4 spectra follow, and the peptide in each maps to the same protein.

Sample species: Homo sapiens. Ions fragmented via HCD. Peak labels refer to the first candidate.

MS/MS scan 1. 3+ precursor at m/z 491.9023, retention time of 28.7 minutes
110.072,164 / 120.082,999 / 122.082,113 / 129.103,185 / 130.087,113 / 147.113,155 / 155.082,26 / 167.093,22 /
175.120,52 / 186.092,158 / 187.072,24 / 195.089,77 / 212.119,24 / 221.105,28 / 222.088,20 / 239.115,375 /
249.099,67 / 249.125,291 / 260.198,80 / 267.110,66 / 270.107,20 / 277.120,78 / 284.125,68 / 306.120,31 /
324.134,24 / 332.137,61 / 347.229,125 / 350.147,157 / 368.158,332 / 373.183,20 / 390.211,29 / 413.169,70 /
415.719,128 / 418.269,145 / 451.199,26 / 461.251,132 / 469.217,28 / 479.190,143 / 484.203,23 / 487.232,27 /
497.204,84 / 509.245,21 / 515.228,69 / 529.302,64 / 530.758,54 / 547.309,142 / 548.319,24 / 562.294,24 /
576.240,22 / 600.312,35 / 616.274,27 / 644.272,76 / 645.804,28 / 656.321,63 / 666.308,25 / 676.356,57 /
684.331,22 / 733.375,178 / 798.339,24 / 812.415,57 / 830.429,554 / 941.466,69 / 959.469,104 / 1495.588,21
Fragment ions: 110.072: H immonium, 120.082: F immonium, 129.103: y1-H2O, 130.087: y1-NH3, 147.113: y1, 155.082: int. PG, 187.072: int. GE, 221.105: int. TH-H2O, 239.115: int. TH, 249.099: int. HE-H2O, 249.125: a2, 260.198: y2, 267.110: int. HE, 277.120: b2, 284.125: int. EPG, 347.229: y3, 350.147: int. ETH-H2O, 368.158: int. ETH, 413.169: int. EPGE, 415.719: y8++, 418.269: y4, 484.203: int. PGEEA, 487.232: a4, 497.204: int. ETHE, 515.228: b4, 529.302: y5-H2O, 547.309: y5, 616.274: a5, 644.272: b5, 676.356: y6, 733.375: y7, 798.339: b7, 812.415: y8-H2O, 830.429: y8, 941.466: y9-H2O, 959.469: y9
Suggested sequence: FETHEPGEEASLK
ID confidence: confident

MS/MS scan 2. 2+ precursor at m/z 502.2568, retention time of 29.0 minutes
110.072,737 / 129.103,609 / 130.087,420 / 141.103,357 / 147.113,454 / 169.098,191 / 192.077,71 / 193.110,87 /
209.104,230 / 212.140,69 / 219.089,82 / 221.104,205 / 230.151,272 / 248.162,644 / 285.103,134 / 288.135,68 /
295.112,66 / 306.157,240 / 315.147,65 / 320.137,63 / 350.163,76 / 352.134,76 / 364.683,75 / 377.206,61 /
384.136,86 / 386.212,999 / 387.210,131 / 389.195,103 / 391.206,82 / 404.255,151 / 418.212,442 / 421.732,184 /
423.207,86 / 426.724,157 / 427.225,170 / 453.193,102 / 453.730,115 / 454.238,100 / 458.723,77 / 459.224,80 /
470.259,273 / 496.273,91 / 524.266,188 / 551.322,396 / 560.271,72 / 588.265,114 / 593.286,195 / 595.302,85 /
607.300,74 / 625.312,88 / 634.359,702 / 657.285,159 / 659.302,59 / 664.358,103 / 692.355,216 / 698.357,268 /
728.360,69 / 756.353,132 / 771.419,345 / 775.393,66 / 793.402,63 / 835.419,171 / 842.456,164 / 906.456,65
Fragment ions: 110.072: H immonium, 129.103: y1-H2O, 130.087: y1-NH3, 141.103: a2, 147.113: y1, 169.098: b2, 209.104: int. AH, 230.151: y2-H2O, 248.162: y2, 285.103: int. HM(ox), 295.112: int. M(ox)F, 306.157: b3, 320.137: b6-H2O++, 352.134: int. M(ox)FG, 386.212: y7-CH4SO++, 389.195: b4-CH4SO, 404.255: y4, 418.212: y7++, 421.732: y8-CH4SO++, 453.193: b4, 453.730: y8++, 470.259: prec-CH4SO++, 551.322: y5, 593.286: b6-CH4SO, 634.359: y6-CH4SO, 657.285: b6, 692.355: b7-CH4SO, 698.357: y6, 728.360: a7, 756.353: b7, 771.419: y7-CH4SO, 793.402: b8-CH4SO, 835.419: y7, 842.456: y8-CH4SO, 906.456: y8
Suggested sequence: PAHM(ox)FGVTK
ID confidence: confident

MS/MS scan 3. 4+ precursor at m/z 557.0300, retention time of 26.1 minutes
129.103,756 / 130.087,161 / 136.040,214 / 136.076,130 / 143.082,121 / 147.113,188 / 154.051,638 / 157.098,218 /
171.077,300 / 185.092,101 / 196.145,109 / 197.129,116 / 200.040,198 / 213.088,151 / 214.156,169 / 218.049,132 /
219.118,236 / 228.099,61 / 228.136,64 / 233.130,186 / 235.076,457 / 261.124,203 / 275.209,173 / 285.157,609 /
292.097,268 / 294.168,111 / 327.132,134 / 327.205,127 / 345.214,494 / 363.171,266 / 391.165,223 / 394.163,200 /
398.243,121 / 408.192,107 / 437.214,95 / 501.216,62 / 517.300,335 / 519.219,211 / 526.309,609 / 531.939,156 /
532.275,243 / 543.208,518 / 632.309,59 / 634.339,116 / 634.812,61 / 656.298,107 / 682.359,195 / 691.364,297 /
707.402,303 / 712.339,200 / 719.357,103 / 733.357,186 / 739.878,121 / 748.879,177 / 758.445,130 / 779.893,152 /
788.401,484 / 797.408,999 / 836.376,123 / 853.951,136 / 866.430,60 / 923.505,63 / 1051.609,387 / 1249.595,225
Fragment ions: 129.103: y1-H2O, 130.087: y1-NH3, 147.113: y1, 157.098: int. GV, 171.077: b2-CH4SO, 185.092: int. PD-CO, 213.088: int. PD, 228.099: b3-CH4SO, 228.136: int. VQ, 235.076: b2, 285.157: int. GVQ, 292.097: b3, 294.168: int. HR, 327.132: int. PDN, 327.205: y3-H2O, 345.214: y3, 363.171: a4, 391.165: b4, 398.243: int. GVQL, 501.216: b5-H2O, 517.300: y9-H2O++, 519.219: b5, 526.309: y9++, 531.939: y14+++, 532.275: y14+++ 13C, 543.208: int. PDNTD, 632.309: b6, 634.339: y11++, 682.359: y12-H2O++, 691.364: y12++, 712.339: b7-NH3, 739.878: y13-H2O++, 748.879: y13++, 758.445: y7, 788.401: y14-H2O++, 797.408: y14++, 853.951: y15++, 1051.609: y9
Suggested sequence: SM(ox)GVQLPDNTDHRPTSKPTK
ID confidence: confident

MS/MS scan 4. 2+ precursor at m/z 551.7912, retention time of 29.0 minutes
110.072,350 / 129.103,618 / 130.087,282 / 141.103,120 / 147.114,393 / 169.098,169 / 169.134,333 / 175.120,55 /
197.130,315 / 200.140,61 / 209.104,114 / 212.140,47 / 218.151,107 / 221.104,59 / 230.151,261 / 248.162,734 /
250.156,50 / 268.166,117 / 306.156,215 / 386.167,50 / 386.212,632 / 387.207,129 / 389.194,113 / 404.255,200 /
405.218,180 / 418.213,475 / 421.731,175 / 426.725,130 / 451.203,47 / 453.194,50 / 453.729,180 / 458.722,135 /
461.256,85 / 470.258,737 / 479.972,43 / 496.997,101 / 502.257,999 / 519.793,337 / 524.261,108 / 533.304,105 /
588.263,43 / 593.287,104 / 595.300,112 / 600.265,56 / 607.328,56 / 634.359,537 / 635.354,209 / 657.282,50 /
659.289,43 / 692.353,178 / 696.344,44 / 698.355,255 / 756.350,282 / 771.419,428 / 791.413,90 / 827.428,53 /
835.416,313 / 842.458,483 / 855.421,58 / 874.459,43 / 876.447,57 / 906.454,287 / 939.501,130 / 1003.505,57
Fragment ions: 110.072: H immonium, 129.103: y1-H2O, 130.087: y1-NH3, 141.103: int. PA-CO, 147.114: y1, 169.098: int. PA, 169.134: a2, 197.130: b2, 209.104: int. AH, 230.151: y2-H2O, 248.162: y2, 250.156: b3-H2O, 268.166: b3, 306.156: int. PAH, 386.212: y7-CH4SO++, 404.255: y4, 405.218: int. FGVT, 418.213: y7++, 421.731: y8-CH4SO++, 451.203: int. M(ox)FGV, 453.194: int. PAHM(ox), 453.729: y8++, 470.258: y9-CH4SO++, 502.257: y9++, 519.793: prec-CH4SO++, 533.304: y5-H2O, 600.265: int. PAHM(ox)F, 634.359: y6-CH4SO, 657.282: int. PAHM(ox)FG, 692.353: b7-CH4SO, 698.355: y6, 756.350: b7, 771.419: y7-CH4SO, 827.428: a8, 835.416: y7, 842.458: y8-CH4SO, 855.421: b8, 906.454: y8, 1003.505: y9
Suggested sequence: VPAHM(ox)FGVTK
ID confidence: confident

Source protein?
Protein ecdysoneless homolog (ECD, O95905).

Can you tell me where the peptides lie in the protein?
VPAHMFGVTK (71-80), PAHMFGVTK (72-80), FETHEPGEEASLK (524-536), SMGVQLPDNTDHRPTSKPTK (624-643).

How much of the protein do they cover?
43 of 644 amino acid residues (7%).